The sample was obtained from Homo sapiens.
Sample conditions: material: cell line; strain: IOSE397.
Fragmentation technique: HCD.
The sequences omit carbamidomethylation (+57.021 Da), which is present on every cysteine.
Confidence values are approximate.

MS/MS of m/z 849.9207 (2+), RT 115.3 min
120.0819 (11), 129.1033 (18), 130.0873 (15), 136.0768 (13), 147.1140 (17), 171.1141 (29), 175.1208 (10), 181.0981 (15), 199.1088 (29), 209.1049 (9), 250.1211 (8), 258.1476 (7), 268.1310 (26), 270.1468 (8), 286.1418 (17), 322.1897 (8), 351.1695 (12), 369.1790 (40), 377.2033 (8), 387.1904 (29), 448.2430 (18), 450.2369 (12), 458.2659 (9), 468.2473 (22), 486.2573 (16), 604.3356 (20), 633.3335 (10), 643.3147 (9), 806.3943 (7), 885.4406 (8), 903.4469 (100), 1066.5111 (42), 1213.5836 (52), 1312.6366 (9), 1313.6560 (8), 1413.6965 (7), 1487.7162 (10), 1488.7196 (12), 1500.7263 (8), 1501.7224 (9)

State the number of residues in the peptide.
It contains 16 residues.

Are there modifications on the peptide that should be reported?
Nope.

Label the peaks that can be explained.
{"147.1140": "y1 +K", "377.2033": "y3 +TE", "448.2430": "y4 +A", "604.3356": "y6 +GV", "806.3943": "y8 +SD", "903.4469": "y9 +P", "1066.5111": "y10 +Y", "1213.5836": "y11 +F", "1312.6366": "y12 +V", "1413.6965": "y13 +T", "1500.7263": "y14 +S", "199.1088": "b2 +PT", "286.1418": "b3 +S", "387.1904": "b4 +T", "486.2573": "b5 +V", "633.3335": "b6 +F", "129.1033": "y1-18", "130.0873": "y1-17", "885.4406": "y9-18", "181.0981": "b2-18", "268.1310": "b3-18", "369.1790": "b4-18", "468.2473": "b5-18", "171.1141": "a2", "258.1476": "a3", "458.2659": "a5", "120.0819": "imm F", "136.0768": "imm Y", "1501.7224": "y14 iso1"}

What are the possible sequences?
1) PTSTVFYPSDGVATEK (very high, 99%)

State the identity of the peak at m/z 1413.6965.
Assignment for m/z 1413.6965: y13, i.e. the last 13 residues (TVFYPSDGVATEK), charge 1+.

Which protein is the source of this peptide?
Transketolase (TKT, P29401), residues 441 to 456.

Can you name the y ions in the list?
y1, y3, y4, y6, y8, y9, y10, y11, y12, y13 and y14.